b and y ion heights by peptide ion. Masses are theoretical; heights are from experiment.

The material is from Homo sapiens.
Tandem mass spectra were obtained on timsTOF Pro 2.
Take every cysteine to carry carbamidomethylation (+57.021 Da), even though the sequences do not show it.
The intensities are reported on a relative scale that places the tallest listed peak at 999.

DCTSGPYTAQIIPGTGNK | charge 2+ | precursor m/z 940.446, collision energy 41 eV
1359.727   114 = y(13)
1307.594   126 = b(12)
1194.510   215 = b(11)
1099.611   241 = y(11)
1081.426   231 = b(10)
953.367   219 = b(9)
882.330   479 = b(8)
799.467   281 = y(8)
781.282   236 = b(7)
686.383   329 = y(7)
573.299   999 = y(6)
521.166   191 = b(5)
476.246   331 = y(5)
261.156   429 = y(2)

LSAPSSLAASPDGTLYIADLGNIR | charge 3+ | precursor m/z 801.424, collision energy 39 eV
1255.616   456 = b(14)
1097.547   649 = b(12)
1034.563   331 = y(9)
871.500   999 = y(8)
798.436   462 = b(9)
759.402   812 = y(14) 2+
758.416   762 = y(7)
687.378   705 = y(6)
656.361   599 = b(7)
572.352   418 = y(5)
459.267   649 = y(4)
402.246   181 = y(3)

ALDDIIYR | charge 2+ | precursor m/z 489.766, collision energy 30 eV
907.488   342 = y(7)
794.404   999 = y(6)
679.377   539 = y(5)
564.350   797 = y(4)
415.182   657 = b(4)

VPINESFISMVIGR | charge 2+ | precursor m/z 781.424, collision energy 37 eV
1462.772   331 = y(13)
1365.719   992 = y(12)
1330.708   798 = b(12)
1252.635   446 = y(11)
1138.593   589 = y(10)
1009.550   999 = y(9)
987.515   518 = b(9)
922.518   589 = y(8)
900.483   72 = b(8)
775.449   970 = y(7)
662.365   805 = y(6)
640.330   855 = b(6)
575.333   352 = y(5)
553.298   633 = b(5)
444.293   633 = y(4)
424.255   762 = b(4)
345.224   755 = y(3)

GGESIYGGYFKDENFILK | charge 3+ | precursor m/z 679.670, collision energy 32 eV
1316.688   194 = y(10)
1274.569   232 = b(12)
1006.557   355 = y(8)
897.459   857 = y(15) 2+
853.943   464 = y(14) 2+
797.401   999 = y(13) 2+
763.435   535 = y(6)
715.869   729 = y(12) 2+
687.359   928 = y(11) 2+
658.848   999 = y(10) 2+
260.197   871 = y(2)
244.093   710 = b(3)